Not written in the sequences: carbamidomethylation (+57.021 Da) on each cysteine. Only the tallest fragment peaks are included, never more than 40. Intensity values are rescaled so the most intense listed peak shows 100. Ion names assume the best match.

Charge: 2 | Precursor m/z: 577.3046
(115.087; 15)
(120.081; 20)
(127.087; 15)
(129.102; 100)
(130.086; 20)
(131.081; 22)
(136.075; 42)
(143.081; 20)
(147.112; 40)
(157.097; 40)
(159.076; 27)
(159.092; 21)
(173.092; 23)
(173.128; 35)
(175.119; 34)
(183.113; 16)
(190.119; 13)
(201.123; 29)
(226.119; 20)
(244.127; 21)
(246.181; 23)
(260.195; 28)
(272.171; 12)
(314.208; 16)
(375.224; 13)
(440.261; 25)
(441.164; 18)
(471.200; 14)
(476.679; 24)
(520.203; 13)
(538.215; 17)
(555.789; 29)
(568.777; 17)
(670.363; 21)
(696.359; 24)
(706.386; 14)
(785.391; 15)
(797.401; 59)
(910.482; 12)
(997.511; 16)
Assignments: 129.102 (a1), 130.086 (y1-NH3), 131.081 (internal-TG-CO), 136.075 (Y immonium), 147.112 (y1), 157.097 (b1), 159.076 (internal-TG), 173.128 (internal-SI-CO), 183.113 (internal-SI-H2O), 201.123 (internal-SI), 226.119 (b2-H2O), 244.127 (b2), 260.195 (y2), 375.224 (y3), 696.359 (y6), 797.401 (y7), 910.482 (y8), 997.511 (y9)
Putative peptide: (+43.01)-LSITGTYDLK
Reliability: high, 90%
Precursor mass error: -6.9 ppm
Share of listed intensity explained: 57%
Bond coverage: 7 of 9
Protein: Alpha-1-antitrypsin (SERPINA1, P01009)
Position in protein: 315-324
Residues whose order the peaks leave open: G5-Y7

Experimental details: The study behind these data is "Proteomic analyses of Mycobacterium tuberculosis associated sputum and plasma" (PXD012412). Organisms in this study: Mycobacterium tuberculosis and Homo sapiens. Conditions of this sample: material: blood plasma; extract: FASP tryptic digest. Digestion protease: trypsin. Instrument: Q Exactive (fragmentation by HCD).